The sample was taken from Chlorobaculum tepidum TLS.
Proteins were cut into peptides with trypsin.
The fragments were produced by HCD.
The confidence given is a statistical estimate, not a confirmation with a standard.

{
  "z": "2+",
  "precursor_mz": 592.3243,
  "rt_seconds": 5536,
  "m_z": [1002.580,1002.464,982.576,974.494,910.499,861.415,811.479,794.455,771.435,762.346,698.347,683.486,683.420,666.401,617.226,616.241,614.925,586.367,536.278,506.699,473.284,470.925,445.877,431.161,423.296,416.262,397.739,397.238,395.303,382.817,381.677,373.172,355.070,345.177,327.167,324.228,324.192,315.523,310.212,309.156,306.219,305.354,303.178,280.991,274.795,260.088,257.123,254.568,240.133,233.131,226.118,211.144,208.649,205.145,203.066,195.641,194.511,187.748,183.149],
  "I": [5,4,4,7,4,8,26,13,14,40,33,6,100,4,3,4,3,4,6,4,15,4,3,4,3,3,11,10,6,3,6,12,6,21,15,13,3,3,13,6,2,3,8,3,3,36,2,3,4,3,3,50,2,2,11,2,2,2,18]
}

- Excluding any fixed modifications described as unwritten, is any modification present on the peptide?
  No, nothing to report.

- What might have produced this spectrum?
  SDGIQPIGLGAR
Estimated probability: 0.99

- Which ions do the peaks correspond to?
  203.066 [b2], 260.088 [b3], 303.178 [y3], 345.177 [a4], 373.172 [b4], 416.262 [y4], 473.284 [y5], 586.367 [y6], 683.420 [y7], 794.455 [y8-NH3], 811.479 [y8]
Probable co-eluting peptide: LPLVPM(+15.99)ADANK, 2+, precursor 592.82. Ions: 211.144 [b2], 324.228 [b3], 423.296 [b4], 762.346 [y7], 861.415 [y8], 974.494 [y9]